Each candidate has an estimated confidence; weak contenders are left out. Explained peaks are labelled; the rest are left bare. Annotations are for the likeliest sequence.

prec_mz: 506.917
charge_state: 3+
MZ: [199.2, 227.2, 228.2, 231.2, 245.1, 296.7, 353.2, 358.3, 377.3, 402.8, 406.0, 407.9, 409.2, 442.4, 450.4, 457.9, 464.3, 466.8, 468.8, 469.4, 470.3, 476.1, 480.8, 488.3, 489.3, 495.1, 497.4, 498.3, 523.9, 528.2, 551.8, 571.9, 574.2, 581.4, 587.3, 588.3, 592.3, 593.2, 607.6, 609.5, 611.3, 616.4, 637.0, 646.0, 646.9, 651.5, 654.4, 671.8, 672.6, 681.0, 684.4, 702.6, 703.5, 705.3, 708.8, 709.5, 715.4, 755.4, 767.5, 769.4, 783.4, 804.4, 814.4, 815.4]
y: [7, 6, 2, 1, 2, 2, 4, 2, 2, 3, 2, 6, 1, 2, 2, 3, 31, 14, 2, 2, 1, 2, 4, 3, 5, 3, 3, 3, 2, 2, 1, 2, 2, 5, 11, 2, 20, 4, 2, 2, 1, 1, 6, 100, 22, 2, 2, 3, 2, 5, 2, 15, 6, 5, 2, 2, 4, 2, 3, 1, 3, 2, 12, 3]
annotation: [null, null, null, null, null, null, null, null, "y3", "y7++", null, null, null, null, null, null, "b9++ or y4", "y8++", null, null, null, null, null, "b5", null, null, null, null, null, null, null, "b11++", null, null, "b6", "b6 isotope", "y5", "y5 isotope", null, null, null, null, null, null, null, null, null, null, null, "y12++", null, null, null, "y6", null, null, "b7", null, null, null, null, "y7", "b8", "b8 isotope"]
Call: SAEEAVQVIQSDSR [0.99]
Chemical formula: C61H103N19O26
Theoretical neutral mass: 1517.7322 Da
Matched intensity: 32%
Cleavages seen: 7 of 13
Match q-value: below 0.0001
Observed mass: 1517.729 Da
Order not fixed by the main ion series: S1-A2, E3-A5, Q10-S11, D12-R14

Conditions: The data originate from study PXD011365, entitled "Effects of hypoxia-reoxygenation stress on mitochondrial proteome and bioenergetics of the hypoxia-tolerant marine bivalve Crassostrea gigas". Sample species: Magallana gigas. Sample conditions: material: gill mitochondria; extract: phosphoprotein-enriched mitochondrial proteins. The digesting enzyme was trypsin. Low-resolution MS/MS; allow 0.5 m/z on fragment masses.